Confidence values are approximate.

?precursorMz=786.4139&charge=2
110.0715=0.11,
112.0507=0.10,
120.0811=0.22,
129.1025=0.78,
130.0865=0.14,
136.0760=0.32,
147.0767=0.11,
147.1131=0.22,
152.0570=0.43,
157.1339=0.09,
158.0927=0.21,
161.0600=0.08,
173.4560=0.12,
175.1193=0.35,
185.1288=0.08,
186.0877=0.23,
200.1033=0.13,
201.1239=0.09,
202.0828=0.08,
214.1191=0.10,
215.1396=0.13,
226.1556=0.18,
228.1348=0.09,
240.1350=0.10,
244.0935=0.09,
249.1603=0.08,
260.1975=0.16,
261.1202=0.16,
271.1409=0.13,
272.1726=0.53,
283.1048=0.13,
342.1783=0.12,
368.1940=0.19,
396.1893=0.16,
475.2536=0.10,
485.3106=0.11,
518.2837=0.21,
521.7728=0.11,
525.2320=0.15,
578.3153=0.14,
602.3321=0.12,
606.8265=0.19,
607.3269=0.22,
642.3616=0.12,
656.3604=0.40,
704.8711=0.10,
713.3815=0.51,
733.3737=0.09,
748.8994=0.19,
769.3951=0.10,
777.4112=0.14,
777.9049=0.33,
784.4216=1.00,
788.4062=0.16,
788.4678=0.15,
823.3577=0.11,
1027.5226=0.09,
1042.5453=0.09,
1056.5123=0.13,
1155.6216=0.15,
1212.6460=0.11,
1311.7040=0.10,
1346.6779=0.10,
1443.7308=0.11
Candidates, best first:
* KPGMTREELIGVNAG	0.99
Modifications: none; Molecular formula: C66H114N20O22S; Precursor error: -0.3 ppm; Matched intensity: 32%; Measured neutral mass: 1570.813 Da
What each peak is:
- y2, 147.08
- b2, 226.16
- y3-NH3, 244.09
- y3, 261.12
- internal GVN, 271.14
- y4-H2O, 342.18
- b9^2, 521.77
- b10^2, 578.32
- b11^2, 606.83
- b11^2 iso1, 607.33
- b12^2, 656.36
- b13-NH3^2, 704.87
- b13^2, 713.38
- b14^2, 748.90
- precursor-H2O^2, 777.41
- precursor-NH3^2, 777.90
- b9, 1042.55
- b10, 1155.62
- b11, 1212.65
- b12, 1311.70
- y13, 1346.68
- y14, 1443.73

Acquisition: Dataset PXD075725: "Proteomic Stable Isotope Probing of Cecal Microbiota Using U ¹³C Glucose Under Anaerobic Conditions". Sample conditions: organism: mouse cecal microbiota; treatment: 100% U-13C glucose labelling; medium: deoxygenated M9 medium with 0.3 g/L sodium thioglycolate; setting: anaerobic incubation. Digestion enzyme: trypsin. Recorded with HCD fragmentation (instrument: Orbitrap Fusion Lumos).